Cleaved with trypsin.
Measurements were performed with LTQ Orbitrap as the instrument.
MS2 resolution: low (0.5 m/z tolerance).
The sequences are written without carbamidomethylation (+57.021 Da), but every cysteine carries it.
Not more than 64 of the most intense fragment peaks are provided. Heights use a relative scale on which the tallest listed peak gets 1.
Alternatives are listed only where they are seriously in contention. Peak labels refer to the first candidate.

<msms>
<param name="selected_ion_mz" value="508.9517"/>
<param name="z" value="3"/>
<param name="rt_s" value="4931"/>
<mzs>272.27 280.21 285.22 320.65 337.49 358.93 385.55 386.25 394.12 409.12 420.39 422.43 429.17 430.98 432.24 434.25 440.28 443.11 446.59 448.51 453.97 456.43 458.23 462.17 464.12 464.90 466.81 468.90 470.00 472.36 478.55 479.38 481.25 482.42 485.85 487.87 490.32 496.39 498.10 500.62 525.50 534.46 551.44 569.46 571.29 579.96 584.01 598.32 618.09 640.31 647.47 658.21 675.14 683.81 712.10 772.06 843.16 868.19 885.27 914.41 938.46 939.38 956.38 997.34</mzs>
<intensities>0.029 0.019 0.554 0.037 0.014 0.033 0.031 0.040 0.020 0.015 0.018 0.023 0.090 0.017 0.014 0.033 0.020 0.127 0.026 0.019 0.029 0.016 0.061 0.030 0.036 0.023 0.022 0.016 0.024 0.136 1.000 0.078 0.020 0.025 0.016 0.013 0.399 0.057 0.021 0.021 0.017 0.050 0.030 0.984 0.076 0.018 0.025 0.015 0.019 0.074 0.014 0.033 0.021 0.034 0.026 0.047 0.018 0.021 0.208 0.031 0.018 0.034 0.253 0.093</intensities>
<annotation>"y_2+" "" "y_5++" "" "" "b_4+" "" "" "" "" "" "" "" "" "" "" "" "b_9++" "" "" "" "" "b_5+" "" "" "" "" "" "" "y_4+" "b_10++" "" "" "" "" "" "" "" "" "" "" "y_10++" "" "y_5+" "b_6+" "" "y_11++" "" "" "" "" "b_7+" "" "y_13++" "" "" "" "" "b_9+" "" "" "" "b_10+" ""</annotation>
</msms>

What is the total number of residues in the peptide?
A total of 15 residues.

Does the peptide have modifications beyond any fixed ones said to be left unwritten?
No modifications to list.

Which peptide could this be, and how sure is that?
SAAEVISNLAPSIPR (0.99)

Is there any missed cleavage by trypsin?
It has none.